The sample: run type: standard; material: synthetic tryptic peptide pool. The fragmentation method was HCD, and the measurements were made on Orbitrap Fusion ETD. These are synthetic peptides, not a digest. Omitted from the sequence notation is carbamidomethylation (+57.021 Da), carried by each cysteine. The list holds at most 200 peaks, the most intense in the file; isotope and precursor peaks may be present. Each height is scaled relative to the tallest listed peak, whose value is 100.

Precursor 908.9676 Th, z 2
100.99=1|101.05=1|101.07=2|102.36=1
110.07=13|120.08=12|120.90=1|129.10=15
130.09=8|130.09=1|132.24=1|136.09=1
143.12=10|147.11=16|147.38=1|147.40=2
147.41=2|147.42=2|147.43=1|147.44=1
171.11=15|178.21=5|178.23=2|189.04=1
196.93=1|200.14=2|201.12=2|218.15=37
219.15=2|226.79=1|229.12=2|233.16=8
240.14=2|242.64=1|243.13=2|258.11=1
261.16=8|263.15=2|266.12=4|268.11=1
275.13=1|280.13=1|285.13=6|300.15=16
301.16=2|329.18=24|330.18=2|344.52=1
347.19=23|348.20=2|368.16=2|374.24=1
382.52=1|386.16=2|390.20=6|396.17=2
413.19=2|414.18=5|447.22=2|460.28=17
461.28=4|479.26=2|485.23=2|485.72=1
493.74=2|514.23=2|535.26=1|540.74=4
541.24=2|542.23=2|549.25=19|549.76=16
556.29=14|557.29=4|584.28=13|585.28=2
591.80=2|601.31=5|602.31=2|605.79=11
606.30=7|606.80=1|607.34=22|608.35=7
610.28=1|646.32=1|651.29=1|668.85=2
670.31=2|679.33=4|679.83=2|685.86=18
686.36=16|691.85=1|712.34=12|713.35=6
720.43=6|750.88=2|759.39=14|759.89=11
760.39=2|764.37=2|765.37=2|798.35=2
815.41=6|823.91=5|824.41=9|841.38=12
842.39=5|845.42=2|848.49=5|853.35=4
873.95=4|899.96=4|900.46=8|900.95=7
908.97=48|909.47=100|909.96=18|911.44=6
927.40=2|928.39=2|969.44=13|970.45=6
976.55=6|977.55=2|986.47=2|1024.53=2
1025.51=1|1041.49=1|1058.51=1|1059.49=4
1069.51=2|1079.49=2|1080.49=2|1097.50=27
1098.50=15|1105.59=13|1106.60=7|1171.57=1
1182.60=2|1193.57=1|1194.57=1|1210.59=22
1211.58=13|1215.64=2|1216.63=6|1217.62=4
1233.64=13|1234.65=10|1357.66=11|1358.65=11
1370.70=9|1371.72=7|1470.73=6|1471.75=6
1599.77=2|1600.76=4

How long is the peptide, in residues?
15 amino acid residues.

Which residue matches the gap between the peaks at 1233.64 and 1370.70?
The separation is 137.06, consistent with histidine (H) at residue mass 137.06.

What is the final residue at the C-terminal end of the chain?
K (lysine).

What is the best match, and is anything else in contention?
AVEFHQEQQIFIEAK
Confidence in the match: very strong, 99%
Other candidates: none close

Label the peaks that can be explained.
immonium Q = 101.07, immonium H = 110.07, immonium F = 120.08, y1-H2O = 129.10, y1-NH3 = 130.09, a2 = 143.12, y1 = 147.11, b2 = 171.11, y2-H2O = 200.14, y2-NH3 = 201.12, y2 = 218.15, y2 M+1 = 219.15, int VE = 229.12, int IF-CO = 233.16, int IE = 243.13, int QE = 258.11, int IF = 261.16, int HQ = 266.12, int FH = 285.13, b3 = 300.15, b3 M+1 = 301.16, y3-H2O = 329.18, y3-H2O M+1 = 330.18, y3 = 347.19, y3 M+1 = 348.20, int QEQ-H2O = 368.16, int IFI = 374.24, int QEQ = 386.16, int FIE = 390.20, int EFH-H2O = 396.17, int FHQ = 413.19, int EFH = 414.18, b4 = 447.22, y4 = 460.28, y4 M+1 = 461.28, b8^2 = 485.23, b8^2 M+1 = 485.72, int QEQQ = 514.23, b9-NH3^2 = 540.74, b9-NH3^2 M+1 = 541.24, int EFHQ = 542.23, b9^2 = 549.25, b9^2 M+1 = 549.76, a5 = 556.29, a5 M+1 = 557.29, b5 = 584.28, b5 M+1 = 585.28, b10^2 = 605.79, b10^2 M+1 = 606.30, b10^2 M+2 = 606.80, y5 = 607.34, y5 M+1 = 608.35, b11^2 = 679.33, b11^2 M+1 = 679.83, y11^2 = 685.86, y11^2 M+1 = 686.36, b6 = 712.34, b6 M+1 = 713.35, y6 = 720.43, y12-NH3^2 = 750.88, y12^2 = 759.39, y12^2 M+1 = 759.89, y12^2 M+2 = 760.39, y13-NH3^2 = 815.41, y13^2 = 823.91, y13^2 M+1 = 824.41, b7 = 841.38, b7 M+1 = 842.39, y7 = 848.49, parent-H2O^2 = 899.96, parent-NH3^2 = 900.46, parent-NH3^2 M+1 = 900.95, parent^2 = 908.97, parent^2 M+1 = 909.47, parent^2 M+2 = 909.96, b8 = 969.44, b8 M+1 = 970.45, y8 = 976.55, y8 M+1 = 977.55, a9 = 1069.51, b9-H2O = 1079.49, b9-H2O M+1 = 1080.49, b9 = 1097.50, b9 M+1 = 1098.50, y9 = 1105.59, y9 M+1 = 1106.60, a10 = 1182.60, b10-NH3 = 1193.57, b10-NH3 M+1 = 1194.57, b10 = 1210.59, b10 M+1 = 1211.58, y10-H2O = 1215.64, y10-NH3 = 1216.63, y10-NH3 M+1 = 1217.62, y10 = 1233.64, y10 M+1 = 1234.65, b11 = 1357.66, b11 M+1 = 1358.65, y11 = 1370.70, y11 M+1 = 1371.72, b12 = 1470.73, b12 M+1 = 1471.75, b13 = 1599.77, b13 M+1 = 1600.76

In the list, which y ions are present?
y1, y2, y3, y4, y5, y6, y7, y8, y9, y10, y11, y12 and y13.

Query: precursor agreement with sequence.
By calculation the m/z is 908.9651, which means an error of +2.8 ppm.

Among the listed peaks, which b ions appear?
b2, b3, b4, b5, b6, b7, b8, b9, b10, b11, b12 and b13.